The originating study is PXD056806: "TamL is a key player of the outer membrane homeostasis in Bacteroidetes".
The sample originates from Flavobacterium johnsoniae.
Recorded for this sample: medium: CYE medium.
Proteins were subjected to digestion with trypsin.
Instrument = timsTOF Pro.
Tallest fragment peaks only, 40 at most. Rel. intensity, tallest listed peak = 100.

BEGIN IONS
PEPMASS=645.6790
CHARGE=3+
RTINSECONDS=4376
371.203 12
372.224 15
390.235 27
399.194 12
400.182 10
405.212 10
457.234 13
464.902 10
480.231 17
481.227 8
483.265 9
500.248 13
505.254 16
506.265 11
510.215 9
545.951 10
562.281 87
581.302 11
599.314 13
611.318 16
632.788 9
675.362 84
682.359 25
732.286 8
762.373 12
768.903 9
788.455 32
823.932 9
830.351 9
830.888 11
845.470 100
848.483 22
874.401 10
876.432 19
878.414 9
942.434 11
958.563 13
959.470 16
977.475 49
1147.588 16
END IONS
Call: AAGAGATVYNTIGIIGDATAK [99%]
PTMs: none; Formula: C84H139N23O29; Monoisotopic mass: 1934.0109 Da; Error: +2.2 ppm; Bond coverage: 12 of 20; Termini: one end was not made by the enzyme
Assignments:
a6+: 371.20
y4-H2O+: 372.22
y4+: 390.24
b6+: 399.19
b7+: 500.25
y5+: 505.25
y6+: 562.28
b8-H2O+: 581.30
b8+: 599.31
y7+: 675.36
b9+: 762.37
y15++: 768.90
y8+: 788.46
y17-H2O++: 823.93
y9+: 845.47
b10+: 876.43
y10+: 958.56
b11-H2O+: 959.47
b11+: 977.48
b13+: 1147.59